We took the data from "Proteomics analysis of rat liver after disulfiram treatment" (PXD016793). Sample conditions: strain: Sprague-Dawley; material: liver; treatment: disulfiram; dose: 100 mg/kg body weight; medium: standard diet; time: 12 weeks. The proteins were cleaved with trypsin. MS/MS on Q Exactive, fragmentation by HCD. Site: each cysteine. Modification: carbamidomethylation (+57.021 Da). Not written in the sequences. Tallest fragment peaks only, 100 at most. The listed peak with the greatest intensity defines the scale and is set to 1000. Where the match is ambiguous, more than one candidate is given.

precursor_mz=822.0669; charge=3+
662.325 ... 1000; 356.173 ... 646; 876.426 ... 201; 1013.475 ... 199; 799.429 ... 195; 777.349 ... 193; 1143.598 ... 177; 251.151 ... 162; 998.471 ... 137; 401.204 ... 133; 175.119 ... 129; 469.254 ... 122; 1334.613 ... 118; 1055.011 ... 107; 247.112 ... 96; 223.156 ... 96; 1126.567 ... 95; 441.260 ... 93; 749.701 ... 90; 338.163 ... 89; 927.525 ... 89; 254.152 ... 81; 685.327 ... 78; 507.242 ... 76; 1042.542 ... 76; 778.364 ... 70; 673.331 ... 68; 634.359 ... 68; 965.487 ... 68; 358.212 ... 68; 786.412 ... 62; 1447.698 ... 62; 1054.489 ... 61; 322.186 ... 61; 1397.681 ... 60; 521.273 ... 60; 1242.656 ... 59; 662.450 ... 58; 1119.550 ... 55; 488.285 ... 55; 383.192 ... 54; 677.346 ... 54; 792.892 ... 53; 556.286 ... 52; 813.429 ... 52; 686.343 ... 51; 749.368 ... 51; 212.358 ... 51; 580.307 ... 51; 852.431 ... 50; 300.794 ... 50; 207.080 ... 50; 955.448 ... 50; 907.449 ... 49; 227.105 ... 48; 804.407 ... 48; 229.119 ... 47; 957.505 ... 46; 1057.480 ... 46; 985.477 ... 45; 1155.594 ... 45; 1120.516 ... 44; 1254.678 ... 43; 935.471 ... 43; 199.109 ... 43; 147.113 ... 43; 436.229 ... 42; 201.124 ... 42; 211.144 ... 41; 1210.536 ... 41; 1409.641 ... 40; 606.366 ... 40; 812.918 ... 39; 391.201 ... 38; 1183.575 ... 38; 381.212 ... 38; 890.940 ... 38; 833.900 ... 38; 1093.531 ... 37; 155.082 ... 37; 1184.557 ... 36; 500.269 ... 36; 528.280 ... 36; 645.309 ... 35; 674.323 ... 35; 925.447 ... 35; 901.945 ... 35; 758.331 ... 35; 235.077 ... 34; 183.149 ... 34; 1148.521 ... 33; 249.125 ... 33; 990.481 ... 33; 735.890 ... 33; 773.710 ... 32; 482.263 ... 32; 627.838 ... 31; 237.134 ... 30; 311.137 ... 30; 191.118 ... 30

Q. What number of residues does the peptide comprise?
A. 20 residues long.

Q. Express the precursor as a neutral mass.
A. With 1.00728 as the proton mass, (m/z − 1.00728) × 3 = 2463.179 Da.

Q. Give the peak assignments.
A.
  175.119 y1
  322.186 y2
  436.229 y3
  662.325 y5
  777.349 y6
  876.426 y7
  1013.475 y8
  507.242 y8 2+
  1126.567 y9
  1254.678 y10
  627.838 y10 2+
  833.900 y13 2+
  998.471 y16 2+
  1055.011 y17 2+
  749.368 y18 3+
  356.173 b3
  469.254 b4
  556.286 b5
  685.327 b6
  935.471 b8
  1210.536 b10
  901.945 b15 2+
  645.309 y5-NH3
  338.163 b3-H2O
  191.118 a2
  441.260 a4
  199.109 int(PE-CO)
  201.124 int(LS)
  223.156 int(HL-CO)
  227.105 int(PE)
  237.134 int(HV)
  251.151 int(HL)
  749.701 y18 3+ M+1

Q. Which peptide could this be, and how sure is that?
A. FAHLSELHCDKLHVDPENFR (prob. 0.99)